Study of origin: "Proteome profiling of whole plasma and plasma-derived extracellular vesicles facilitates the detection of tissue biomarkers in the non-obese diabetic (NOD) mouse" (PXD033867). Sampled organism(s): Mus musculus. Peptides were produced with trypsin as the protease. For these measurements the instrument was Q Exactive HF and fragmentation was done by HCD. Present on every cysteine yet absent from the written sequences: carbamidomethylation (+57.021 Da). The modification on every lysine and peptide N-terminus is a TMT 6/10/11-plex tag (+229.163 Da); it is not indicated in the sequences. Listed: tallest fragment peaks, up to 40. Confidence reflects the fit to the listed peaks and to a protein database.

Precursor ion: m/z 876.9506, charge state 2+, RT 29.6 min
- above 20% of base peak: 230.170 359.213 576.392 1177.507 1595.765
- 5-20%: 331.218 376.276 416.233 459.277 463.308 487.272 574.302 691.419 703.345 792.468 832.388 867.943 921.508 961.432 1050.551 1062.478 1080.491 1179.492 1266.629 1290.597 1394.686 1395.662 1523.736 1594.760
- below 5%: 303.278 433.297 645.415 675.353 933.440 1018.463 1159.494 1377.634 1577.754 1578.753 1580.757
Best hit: EGASEEETN[+0.9840]LSK 99%
Mods: deamidation on N9
Formula: C67[13C]8H123N15[15N]2O30
Precursor error: +2.0 ppm
Intensity explained: 83%
Backbone bonds with an ion: 11 of 11
Organism: Mus musculus
Observed mass: 1751.887 Da
Order taken from the database: none
Labelled peaks: 230.170: intact tag | 331.218: a1 | 359.213: b1 | 376.276: y1 | 416.233: b2 | 459.277: a3 | 463.308: y2 | 487.272: b3 | 574.302: b4 | 576.392: y3 | 675.353: a5 | 691.419: y4 | 703.345: b5 | 792.468: y5 | 832.388: b6 | 867.943: prec-18(2+) | 921.508: y6 | 933.440: a7 | 961.432: b7 | 1050.551: y7 | 1062.478: b8 | 1159.494: b9-18 | 1177.507: b9 | 1266.629: y9 | 1290.597: b10 | 1377.634: b11 | 1394.686: y11